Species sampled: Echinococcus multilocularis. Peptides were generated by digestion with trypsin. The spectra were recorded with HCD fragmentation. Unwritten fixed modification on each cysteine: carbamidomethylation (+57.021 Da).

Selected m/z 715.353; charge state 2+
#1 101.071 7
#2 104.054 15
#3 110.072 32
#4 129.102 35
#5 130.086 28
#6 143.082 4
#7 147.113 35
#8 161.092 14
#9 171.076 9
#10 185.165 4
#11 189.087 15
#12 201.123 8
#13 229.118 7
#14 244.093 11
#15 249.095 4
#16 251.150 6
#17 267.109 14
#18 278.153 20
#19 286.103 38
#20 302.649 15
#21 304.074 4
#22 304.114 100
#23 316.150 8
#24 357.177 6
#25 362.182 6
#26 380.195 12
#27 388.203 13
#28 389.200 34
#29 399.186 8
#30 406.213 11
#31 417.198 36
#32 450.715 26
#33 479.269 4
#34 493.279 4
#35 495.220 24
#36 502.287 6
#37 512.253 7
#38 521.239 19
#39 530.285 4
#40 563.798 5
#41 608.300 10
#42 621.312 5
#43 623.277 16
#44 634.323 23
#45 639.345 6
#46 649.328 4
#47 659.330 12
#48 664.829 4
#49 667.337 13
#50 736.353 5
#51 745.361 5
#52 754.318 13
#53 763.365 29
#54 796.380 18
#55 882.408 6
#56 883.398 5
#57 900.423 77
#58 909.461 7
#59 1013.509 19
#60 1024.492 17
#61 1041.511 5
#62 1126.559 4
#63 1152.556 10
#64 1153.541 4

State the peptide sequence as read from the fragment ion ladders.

Precursor: m/z 715.353; charge: 2+; neutral mass: 1428.691 Da.

The y ions, taken from the C-terminus, build up from water plus a proton (19.018):
y1 147.113: +128.095 = K
y2 278.153: +131.040 = M
y3 406.213: +128.060 = Q
y4 521.239: +115.026 = D
y5 634.323: +113.084 = L/I
y6 763.365: +129.042 = E
y7 900.423: +137.058 = H
y8 1013.509: +113.086 = L/I
Subtracting the last y ion from MH+: 416.19 = a gap, not read here

b fragments, read from the N-terminus, starting with one proton (1.007):
b2 189.087: +188.080 = a gap (could be G + M, or S + T, in either order)
b3 304.114: +115.027 = D
b4 417.198: +113.084 = L/I
b5 530.285: +113.087 = L/I
b6 667.337: +137.052 = H
b7 796.380: +129.043 = E
b8 909.461: +113.081 = L/I
b9 1024.492: +115.031 = D
b10 1152.556: +128.064 = Q
Remaining mass between the last b ion and MH+ - H2O: 259.13 = a gap (could be K + M, in either order)

Partial sequence: (188.080 Da)DLLHELDQMK. Each L may be isoleucine.

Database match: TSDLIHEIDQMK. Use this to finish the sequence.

188.080 = TS (calculated 188.080)
The peptide's calculated mass is 1428.692 Da.

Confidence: near certain, 99%
Interpreted peaks: 101.07 is immonium Q, 104.05 is immonium M, 110.07 is immonium H, 129.10 is y1-H2O, 130.09 is y1-NH3, 147.11 is y1, 161.09 is a2, 171.08 is b2-H2O, 189.09 is b2, 201.12 is internal DL-CO, 229.12 is internal DL, 244.09 is internal DQ, 251.15 is internal IH, 267.11 is internal HE, 278.15 is y2, 286.10 is b3-H2O, 304.11 is b3, 316.15 is internal SDL, 357.18 is internal IDQ, 362.18 is internal IHE-H2O, 380.20 is internal IHE, 388.20 is y3-H2O, 389.20 is a4, 399.19 is b4-H2O, 406.21 is y3, 417.20 is b4, 450.72 is y7++, 493.28 is internal LIHE, 495.22 is internal HEID, 502.29 is a5, 521.24 is y4, 530.29 is b5, 563.80 is y9++, 621.31 is y10++, 634.32 is y5, 639.35 is a6, 649.33 is b6-H2O, 664.83 is y11++, 667.34 is b6, 745.36 is y6-H2O, 763.37 is y6, 796.38 is b7, 882.41 is y7-H2O, 883.40 is y7-NH3, 900.42 is y7, 909.46 is b8, 1013.51 is y8, 1024.49 is b9, 1152.56 is b10